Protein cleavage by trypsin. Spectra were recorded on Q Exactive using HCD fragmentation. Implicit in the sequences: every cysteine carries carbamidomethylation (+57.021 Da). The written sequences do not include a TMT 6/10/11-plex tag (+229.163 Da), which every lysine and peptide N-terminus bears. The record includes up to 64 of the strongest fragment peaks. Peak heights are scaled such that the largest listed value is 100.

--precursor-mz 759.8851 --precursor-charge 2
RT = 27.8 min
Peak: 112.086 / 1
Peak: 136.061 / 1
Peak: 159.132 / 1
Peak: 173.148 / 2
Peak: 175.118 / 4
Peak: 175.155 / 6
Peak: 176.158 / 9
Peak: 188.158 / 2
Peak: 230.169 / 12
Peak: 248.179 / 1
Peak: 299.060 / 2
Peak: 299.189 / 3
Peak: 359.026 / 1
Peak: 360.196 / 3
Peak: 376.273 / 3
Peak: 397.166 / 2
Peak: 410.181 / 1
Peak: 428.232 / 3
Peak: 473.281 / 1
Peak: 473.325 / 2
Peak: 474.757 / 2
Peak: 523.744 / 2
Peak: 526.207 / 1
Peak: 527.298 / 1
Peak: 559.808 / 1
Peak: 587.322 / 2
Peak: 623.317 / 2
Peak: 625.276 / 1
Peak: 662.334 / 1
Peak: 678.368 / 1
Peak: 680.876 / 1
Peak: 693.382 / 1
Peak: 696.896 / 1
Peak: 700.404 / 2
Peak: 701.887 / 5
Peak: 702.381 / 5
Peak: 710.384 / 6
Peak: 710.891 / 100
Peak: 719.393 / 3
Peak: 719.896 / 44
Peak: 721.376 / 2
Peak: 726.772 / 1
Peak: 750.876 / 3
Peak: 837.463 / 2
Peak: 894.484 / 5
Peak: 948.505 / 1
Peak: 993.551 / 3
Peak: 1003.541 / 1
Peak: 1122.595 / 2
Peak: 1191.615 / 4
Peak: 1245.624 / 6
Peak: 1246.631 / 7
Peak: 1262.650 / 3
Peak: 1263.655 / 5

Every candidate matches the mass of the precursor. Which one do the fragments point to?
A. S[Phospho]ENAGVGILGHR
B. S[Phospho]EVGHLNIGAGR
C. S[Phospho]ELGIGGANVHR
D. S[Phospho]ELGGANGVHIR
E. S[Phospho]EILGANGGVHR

The answer is S[Phospho]EVGHLNIGAGR, option B.

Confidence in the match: 99%
Marked peaks:
112.086: imm(R-NH3)
175.118: y1
230.169: tag ion
360.196: y4
397.166: b1
428.232: b2-H3PO4
473.281: y5
474.757: b7-H3PO4++
523.744: b7++
526.207: b2
527.298: b3-H3PO4
559.808: b9-H3PO4++
587.322: y6
625.276: b3
700.404: y7
710.891: prec-H3PO4++
721.376: b5-H3PO4
750.876: prec-H2O++
837.463: y8
894.484: y9
948.505: b7-H3PO4
993.551: y10
1122.595: y11